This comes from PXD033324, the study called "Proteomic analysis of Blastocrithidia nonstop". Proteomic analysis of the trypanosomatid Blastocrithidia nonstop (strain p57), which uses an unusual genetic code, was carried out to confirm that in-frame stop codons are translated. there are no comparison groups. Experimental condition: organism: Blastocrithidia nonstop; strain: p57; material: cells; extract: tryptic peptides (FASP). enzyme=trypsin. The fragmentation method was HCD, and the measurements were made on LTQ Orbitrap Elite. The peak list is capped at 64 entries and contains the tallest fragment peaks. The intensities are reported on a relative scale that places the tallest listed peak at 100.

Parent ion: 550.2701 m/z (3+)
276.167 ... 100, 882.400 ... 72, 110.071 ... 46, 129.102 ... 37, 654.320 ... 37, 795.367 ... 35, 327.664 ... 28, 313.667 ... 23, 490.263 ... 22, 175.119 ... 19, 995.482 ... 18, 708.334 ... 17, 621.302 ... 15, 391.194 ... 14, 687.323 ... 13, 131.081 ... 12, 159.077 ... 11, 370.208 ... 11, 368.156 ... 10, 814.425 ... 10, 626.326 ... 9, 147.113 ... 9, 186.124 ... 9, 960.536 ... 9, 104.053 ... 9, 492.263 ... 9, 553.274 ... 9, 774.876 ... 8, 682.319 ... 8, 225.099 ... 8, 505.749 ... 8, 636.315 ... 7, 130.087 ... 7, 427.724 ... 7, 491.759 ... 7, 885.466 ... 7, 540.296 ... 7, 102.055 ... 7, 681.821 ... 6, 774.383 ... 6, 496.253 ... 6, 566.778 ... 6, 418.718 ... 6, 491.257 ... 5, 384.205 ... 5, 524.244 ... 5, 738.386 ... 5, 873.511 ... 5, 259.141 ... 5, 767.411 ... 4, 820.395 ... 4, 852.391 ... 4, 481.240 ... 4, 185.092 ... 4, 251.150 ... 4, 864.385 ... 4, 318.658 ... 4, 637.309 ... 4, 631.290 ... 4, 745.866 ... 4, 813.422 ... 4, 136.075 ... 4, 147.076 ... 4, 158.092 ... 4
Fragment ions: 175.12 (y1), 276.17 (y2), 391.19 (y3), 490.26 (y4), 621.30 (y5), 708.33 (y6), 795.37 (y7), 882.40 (y8), 995.48 (y9), 566.78 (y10++), 681.82 (y12++), 745.87 (y13++), 774.38 (y14++), 159.08 (b2), 654.32 (b6), 327.66 (b6++), 767.41 (b7), 384.21 (b7++), 427.72 (b8++), 687.32 (b13++), 158.09 (y1-NH3), 259.14 (y2-NH3), 864.39 (y8-H2O), 370.21 (b4-H2O), 636.32 (b6-H2O), 318.66 (b6-H2O++), 418.72 (b8-H2O++), 505.75 (b10-H2O++), 131.08 (a2), 626.33 (a6), 186.12 (GK internal), 251.15 (HL internal), 368.16 (TEH internal), 481.24 (TEHL internal), 496.25 (KTEH internal), 102.06 (imm. E), 104.05 (imm. M), 110.07 (imm. H), 682.32 (y12++ M+1)
Putative peptide: TGKTEHLSSSMVDTR 99%
PTMs: none
Theoretical neutral mass: 1647.7886 Da
Mass error: -0.1 ppm
Intensity explained: 75%
Bond coverage: 13 of 14
Precursor neutral mass: 1647.788 Da